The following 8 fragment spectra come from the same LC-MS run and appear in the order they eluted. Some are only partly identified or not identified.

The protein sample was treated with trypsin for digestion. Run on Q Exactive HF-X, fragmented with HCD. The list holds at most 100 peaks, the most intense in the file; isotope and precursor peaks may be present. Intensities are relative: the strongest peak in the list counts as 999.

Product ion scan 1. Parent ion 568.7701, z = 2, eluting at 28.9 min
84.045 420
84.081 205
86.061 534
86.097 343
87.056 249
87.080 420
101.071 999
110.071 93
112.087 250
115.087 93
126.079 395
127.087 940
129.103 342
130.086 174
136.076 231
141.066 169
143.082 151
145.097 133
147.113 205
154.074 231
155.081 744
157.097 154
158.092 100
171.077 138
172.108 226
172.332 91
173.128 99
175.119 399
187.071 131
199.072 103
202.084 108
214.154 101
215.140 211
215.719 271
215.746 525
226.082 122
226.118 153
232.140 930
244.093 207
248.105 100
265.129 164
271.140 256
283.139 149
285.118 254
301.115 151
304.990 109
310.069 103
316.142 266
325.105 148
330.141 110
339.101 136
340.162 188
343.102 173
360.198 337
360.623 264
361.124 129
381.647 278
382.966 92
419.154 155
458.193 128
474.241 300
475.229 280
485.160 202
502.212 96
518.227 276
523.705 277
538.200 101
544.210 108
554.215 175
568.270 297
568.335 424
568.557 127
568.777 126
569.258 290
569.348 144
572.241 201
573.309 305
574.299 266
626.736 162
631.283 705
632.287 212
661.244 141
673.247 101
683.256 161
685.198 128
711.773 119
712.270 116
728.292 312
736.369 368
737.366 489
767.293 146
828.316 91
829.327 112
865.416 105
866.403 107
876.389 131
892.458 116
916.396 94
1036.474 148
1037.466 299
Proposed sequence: VGNEYVN(+0.98)QGR
Confidence: moderate
Lower-ranked matches: VGNEYVNQ(+0.98)GR, very low
These differ only in where the modification sits.
Peak identities under the best match: 175.119: y1, 232.140: y2, 360.198: y3, 475.229: y4, 574.299: y5, 737.366: y6, 866.403: y7, 1037.466: y9, 157.097: b2, 271.140: b3, 158.092: y1-NH3, 458.193: y4-NH3, 129.103: a2, 84.045: immonium E-H2O, 87.056: immonium N, 101.071: immonium Q, 112.087: immonium R-NH3, 136.076: immonium Y

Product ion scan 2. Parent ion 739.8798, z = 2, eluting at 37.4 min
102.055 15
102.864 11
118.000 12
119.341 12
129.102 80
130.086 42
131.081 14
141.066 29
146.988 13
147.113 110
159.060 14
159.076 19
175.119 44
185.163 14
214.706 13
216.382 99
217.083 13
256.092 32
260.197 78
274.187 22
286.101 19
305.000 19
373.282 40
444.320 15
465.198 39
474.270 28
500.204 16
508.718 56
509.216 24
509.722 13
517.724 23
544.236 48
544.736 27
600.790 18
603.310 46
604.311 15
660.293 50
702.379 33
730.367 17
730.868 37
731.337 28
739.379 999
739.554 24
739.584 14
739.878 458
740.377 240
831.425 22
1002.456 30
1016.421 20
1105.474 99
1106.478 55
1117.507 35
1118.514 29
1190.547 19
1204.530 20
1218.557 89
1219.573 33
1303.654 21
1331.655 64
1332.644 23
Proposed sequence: RETTGDASESALLK with an M+1 precursor
Confidence: high
Modifications: none
Peak identities: 147.113: y1, 260.197: y2, 373.282: y3, 444.320: y4, 660.293: b6, 731.337: b7, 517.724: b10²⁺, 1105.474: b11, 1218.557: b12, 1331.655: b13, 129.102: y1-H2O, 130.086: y1-NH3, 1303.654: y13-H2O, 465.198: b9-H2O²⁺, 1016.421: b10-H2O, 508.718: b10-H2O²⁺, 544.236: b11-H2O²⁺, 730.367: prec-H2O²⁺, 730.868: prec-NH3²⁺, 739.379: prec²⁺, 131.081: internal-TG-CO, 141.066: internal-TG-H2O, 159.076: internal-TG, 217.083: internal-SE, 102.055: immonium E, 509.216: b10-H2O²⁺ 13C, 509.722: b10-H2O²⁺ 13C2, 544.736: b11-H2O²⁺ 13C, 739.878: prec²⁺ 13C, 740.377: prec²⁺ 13C2, 1106.478: b11 13C

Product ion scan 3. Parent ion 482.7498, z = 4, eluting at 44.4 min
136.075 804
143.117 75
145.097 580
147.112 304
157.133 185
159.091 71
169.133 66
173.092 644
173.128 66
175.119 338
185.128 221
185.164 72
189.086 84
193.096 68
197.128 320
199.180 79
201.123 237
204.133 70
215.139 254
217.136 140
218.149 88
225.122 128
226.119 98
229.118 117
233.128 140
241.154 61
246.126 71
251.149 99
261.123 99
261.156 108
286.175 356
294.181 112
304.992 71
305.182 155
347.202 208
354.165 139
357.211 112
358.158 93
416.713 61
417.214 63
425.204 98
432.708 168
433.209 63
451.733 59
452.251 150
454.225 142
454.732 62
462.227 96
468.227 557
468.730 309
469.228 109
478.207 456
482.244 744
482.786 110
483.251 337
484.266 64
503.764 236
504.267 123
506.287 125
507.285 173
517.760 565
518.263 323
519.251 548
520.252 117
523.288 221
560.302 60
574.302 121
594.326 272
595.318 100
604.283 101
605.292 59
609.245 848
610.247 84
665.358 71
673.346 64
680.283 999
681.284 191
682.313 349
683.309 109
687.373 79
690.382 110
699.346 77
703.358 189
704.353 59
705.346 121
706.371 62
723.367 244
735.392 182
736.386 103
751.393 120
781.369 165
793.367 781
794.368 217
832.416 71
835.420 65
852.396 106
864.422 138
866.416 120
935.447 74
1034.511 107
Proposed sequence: no peptide assigned

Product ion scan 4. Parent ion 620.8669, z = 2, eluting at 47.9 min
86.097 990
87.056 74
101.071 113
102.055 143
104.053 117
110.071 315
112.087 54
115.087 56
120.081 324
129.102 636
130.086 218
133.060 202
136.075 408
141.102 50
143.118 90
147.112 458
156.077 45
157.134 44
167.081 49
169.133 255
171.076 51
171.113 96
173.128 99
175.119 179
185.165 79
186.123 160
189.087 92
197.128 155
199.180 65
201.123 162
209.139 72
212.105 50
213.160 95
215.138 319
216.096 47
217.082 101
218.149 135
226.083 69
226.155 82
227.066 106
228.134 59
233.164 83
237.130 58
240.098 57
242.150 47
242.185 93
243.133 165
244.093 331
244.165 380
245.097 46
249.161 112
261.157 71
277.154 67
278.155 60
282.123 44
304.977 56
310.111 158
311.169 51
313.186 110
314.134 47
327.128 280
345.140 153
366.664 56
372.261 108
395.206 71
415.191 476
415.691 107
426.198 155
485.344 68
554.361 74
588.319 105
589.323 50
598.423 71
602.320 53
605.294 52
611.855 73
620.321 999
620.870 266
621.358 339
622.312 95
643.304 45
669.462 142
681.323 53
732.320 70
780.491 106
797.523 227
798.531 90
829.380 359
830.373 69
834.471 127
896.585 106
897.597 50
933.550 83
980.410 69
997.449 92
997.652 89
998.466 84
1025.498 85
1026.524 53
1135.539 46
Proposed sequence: N(+0.98)QTVQAILKPK
Confidence: moderate
Lower-ranked matches: NQ(+0.98)TVQAILKPK, very low
These differ only in where the modification sits.
Peak identities under the best match: 147.112: y1, 244.165: y2, 372.261: y3, 485.344: y4, 598.423: y5, 669.462: y6, 797.523: y7, 896.585: y8, 244.093: b2, 345.140: b3, 643.304: b6, 129.102: y1-H2O, 130.086: y1-NH3, 226.155: y2-H2O, 780.491: y7-NH3, 226.083: b2-H2O, 227.066: b2-NH3, 327.128: b3-H2O, 426.198: b4-H2O, 216.096: a2, 611.855: prec-H2O²⁺, 313.186: internal-QAI, 86.097: immonium L/I, 101.071: immonium Q, 245.097: b2 13C, 798.531: y7 13C

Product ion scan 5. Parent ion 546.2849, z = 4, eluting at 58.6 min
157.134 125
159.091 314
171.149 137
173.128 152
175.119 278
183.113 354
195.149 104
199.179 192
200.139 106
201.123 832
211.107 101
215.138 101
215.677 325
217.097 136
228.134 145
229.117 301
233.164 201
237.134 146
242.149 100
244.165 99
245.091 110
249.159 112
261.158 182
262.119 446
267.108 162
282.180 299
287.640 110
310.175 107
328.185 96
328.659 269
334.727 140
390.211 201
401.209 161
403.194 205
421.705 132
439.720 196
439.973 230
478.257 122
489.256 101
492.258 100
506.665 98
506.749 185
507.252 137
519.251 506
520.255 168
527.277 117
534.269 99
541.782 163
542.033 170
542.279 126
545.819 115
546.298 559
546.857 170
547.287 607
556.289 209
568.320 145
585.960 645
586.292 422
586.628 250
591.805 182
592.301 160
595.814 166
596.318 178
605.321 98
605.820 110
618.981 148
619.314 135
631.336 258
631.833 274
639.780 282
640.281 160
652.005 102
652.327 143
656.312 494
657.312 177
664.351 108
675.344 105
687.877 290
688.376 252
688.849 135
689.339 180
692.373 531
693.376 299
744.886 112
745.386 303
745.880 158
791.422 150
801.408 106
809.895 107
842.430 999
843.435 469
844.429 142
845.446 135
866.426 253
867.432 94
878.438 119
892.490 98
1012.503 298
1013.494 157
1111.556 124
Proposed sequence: no peptide assigned

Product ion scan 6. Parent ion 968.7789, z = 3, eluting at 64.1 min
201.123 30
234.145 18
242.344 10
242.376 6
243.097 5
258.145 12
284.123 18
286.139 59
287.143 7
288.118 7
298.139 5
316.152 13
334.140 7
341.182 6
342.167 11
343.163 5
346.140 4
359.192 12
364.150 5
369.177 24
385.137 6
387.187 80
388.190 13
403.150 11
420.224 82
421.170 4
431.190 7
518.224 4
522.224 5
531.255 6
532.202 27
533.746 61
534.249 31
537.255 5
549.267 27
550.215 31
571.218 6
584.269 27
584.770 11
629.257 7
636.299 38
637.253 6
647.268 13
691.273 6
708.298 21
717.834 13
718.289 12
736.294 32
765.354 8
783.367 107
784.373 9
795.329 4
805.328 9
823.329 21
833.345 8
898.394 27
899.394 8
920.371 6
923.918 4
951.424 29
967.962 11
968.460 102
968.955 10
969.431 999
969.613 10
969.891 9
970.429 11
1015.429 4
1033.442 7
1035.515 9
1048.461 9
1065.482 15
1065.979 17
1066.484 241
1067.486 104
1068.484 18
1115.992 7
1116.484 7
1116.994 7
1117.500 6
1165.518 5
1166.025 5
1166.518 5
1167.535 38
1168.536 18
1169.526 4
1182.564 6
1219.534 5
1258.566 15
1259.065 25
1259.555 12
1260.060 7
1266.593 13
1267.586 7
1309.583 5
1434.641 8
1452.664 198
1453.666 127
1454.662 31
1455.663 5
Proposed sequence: none found

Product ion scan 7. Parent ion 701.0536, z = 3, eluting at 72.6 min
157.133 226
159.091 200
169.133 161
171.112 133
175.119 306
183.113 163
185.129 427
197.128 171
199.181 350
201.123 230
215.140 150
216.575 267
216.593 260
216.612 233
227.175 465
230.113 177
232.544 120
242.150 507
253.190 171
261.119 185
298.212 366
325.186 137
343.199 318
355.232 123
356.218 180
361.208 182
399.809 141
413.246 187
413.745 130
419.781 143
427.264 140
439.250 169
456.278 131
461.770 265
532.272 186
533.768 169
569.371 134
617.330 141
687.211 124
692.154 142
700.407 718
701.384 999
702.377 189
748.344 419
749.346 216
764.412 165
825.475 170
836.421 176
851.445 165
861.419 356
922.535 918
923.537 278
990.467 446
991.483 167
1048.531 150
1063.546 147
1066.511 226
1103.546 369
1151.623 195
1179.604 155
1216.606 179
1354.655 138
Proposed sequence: SRPYLFSNTLPPPVVAGASK
Confidence: moderate
Peak identities: 825.475: y9, 413.246: y9²⁺, 922.535: y10, 461.770: y10²⁺, 617.330: b5, 764.412: b6, 851.445: b7, 1066.511: b9, 533.768: b9²⁺, 1179.604: b10, 1048.531: b9-H2O, 1151.623: a10, 413.745: y9²⁺ 13C, 923.537: y10 13C

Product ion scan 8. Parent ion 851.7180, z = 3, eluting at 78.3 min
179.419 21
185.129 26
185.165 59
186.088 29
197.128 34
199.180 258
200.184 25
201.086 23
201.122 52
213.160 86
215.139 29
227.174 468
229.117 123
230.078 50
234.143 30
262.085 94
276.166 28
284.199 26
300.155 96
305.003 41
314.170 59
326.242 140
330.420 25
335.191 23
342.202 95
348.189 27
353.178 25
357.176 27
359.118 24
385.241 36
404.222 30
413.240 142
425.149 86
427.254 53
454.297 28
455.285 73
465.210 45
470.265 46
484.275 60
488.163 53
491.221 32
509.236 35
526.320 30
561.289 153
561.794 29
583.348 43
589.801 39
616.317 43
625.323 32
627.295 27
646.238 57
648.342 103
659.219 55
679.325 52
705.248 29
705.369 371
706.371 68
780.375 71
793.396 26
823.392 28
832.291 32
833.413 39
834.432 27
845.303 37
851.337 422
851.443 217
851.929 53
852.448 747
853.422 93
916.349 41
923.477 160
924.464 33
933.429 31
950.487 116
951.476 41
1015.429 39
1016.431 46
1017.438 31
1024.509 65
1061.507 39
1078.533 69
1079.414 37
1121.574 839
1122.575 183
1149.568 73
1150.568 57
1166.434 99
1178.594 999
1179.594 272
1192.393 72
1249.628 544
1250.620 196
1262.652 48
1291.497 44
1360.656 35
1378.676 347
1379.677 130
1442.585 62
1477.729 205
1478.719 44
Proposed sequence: no reliable match